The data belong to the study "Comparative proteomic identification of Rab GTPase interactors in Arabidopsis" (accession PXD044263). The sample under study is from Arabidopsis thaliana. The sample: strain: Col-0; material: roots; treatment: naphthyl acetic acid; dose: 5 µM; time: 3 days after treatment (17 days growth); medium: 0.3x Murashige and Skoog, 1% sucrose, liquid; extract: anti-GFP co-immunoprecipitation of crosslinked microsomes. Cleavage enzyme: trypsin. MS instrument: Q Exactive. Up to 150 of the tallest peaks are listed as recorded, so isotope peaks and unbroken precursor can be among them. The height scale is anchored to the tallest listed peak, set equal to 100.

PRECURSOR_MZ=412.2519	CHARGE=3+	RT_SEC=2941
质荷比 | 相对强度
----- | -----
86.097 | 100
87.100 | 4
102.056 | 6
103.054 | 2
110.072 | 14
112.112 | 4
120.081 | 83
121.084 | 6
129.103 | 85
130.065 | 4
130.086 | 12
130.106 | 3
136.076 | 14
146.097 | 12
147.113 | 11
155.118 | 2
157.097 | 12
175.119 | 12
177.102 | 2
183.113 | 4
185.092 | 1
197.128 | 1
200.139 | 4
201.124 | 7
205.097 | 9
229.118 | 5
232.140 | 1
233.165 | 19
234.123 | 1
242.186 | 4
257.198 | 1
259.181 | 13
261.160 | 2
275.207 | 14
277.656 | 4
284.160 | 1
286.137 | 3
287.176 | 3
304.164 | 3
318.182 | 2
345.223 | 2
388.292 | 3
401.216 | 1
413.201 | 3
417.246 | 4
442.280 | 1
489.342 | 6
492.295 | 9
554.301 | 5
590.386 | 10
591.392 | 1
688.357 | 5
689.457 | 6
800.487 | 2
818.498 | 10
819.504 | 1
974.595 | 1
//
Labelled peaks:
* 147.11 = y1
* 275.21 = y2
* 388.29 = y3
* 489.34 = y4
* 590.39 = y5
* 689.46 = y6
* 818.50 = y7
* 974.60 = y9
* 261.16 = b2
* 318.18 = b3
* 417.25 = b4
* 129.10 = y1-H2O
* 130.09 = y1-NH3
* 257.20 = y2-H2O
* 800.49 = y7-H2O
* 233.17 = a2
* 157.10 = int GV
* 177.10 = int FG-CO
* 183.11 = int VT-H2O
* 201.12 = int VT
* 205.10 = int FG
* 229.12 = int VE
* 242.19 = int LK
* 286.14 = int GVE
* 304.16 = int FGV
* 86.10 = imm L/I
* 102.06 = imm E
* 120.08 = imm F
* 87.10 = imm L/I 13C
* 121.08 = imm F 13C
* 130.11 = y1-H2O 13C
* 591.39 = y5 13C
* 819.50 = y7 13C
First choice: IFGVEVTTLKK, 0.99
Mods: none | Chemical formula: C58H99N13O16 | Calculated mass: 1233.7333 Da | Mass error: +0.5 ppm | Bond coverage: 9 of 10 | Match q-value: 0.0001 | Neutral mass: 1233.734 Da | Order not fixed by the main ion series: I1-F2